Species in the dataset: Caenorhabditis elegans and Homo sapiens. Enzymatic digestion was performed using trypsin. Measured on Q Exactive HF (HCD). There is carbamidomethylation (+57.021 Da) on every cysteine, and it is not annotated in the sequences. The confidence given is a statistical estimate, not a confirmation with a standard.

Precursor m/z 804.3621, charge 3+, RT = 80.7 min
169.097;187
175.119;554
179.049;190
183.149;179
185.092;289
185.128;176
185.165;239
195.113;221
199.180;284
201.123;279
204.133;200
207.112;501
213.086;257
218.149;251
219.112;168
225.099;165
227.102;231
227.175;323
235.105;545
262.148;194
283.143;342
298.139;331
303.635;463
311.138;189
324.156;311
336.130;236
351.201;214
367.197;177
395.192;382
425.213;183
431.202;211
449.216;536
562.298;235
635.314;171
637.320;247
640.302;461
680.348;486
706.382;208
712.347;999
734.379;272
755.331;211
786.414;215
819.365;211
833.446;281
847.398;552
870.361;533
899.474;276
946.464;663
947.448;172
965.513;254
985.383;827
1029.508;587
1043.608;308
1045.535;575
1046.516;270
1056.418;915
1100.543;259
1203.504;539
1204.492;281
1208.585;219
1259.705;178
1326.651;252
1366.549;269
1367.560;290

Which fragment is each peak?
175.119 -> y1; 262.148 -> y2; 425.213 -> y3; 640.302 -> y5; 755.331 -> y6; 870.361 -> y7; 985.383 -> y8; 1056.418 -> y9; 1203.504 -> y10; 1366.549 -> y11; 213.086 -> b2; 847.398 -> b9; 946.464 -> b10; 1045.535 -> b11; 1208.585 -> b12; 185.092 -> a2; 1367.560 -> y11 iso1

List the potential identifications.
* DPPPPGTQGVVYFADDDNTYSR | 99%

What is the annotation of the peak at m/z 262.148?
What appears at m/z 262.148 is y2, namely the last 2 residues (SR), charge 1+.

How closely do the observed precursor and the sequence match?
-2.8 ppm, based on a calculated m/z of 804.3644.

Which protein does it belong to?
Galactosylgalactosylxylosylprotein 3-beta-glucuronosyltransferase 3 (B3GAT3, O94766, Homo sapiens), residues 180 to 201.